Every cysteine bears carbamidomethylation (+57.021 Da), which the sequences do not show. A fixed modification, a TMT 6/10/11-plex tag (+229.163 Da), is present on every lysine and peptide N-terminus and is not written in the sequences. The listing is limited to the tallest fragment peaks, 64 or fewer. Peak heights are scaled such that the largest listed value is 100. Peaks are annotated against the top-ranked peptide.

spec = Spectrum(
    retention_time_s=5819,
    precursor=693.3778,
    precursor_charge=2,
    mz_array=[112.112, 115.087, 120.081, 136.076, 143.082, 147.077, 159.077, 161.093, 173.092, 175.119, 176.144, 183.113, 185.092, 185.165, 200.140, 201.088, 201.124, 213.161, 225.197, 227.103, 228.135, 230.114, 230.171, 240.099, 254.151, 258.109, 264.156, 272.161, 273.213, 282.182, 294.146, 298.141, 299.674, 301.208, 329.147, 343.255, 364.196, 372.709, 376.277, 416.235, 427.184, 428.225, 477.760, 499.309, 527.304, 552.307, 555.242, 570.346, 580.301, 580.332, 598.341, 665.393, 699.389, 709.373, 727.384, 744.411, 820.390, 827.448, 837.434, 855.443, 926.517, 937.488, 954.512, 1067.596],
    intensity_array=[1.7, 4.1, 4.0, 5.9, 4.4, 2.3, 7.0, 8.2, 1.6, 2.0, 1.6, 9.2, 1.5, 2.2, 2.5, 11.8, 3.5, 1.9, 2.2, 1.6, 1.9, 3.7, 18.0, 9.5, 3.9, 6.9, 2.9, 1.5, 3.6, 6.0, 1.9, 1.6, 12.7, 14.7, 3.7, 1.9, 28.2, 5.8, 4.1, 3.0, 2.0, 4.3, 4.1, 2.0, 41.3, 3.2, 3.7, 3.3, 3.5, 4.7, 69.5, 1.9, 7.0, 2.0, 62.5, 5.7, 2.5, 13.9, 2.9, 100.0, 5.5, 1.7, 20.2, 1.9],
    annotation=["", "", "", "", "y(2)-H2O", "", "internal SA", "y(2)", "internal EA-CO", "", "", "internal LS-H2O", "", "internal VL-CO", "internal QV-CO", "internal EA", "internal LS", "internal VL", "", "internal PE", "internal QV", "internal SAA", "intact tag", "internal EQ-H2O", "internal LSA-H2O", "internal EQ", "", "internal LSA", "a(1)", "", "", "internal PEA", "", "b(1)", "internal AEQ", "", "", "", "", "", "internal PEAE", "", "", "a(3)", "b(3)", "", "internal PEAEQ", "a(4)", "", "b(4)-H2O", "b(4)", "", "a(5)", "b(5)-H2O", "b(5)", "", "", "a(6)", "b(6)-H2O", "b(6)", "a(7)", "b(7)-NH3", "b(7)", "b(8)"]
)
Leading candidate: APEAEQVLSAAA
P(correct): 99%
Other candidates: nothing close
Calculated monoisotopic mass: 1384.7401 Da
Precursor error: +0.7 ppm
Explained intensity: 80%
Stretches of unproven order: P2-E3, S9-A10

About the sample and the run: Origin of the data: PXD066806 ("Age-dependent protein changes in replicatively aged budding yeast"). Organism of origin: Saccharomyces cerevisiae. The study asks which nuclear proteins change in abundance in the earliest stages of replicative aging in budding yeast. Nuclei from young daughter cells (about 0-2 generations) and moderately aged mother cells (about 6-7 generations) from mini-chemostat aging devices were compared by TMT proteomics, with 5 biological replicates per group multiplexed together. Recorded for this sample: strain: BY4743 (diploid); material: isolated nuclei. The peptides result from digestion with trypsin. Instrument used: Q Exactive.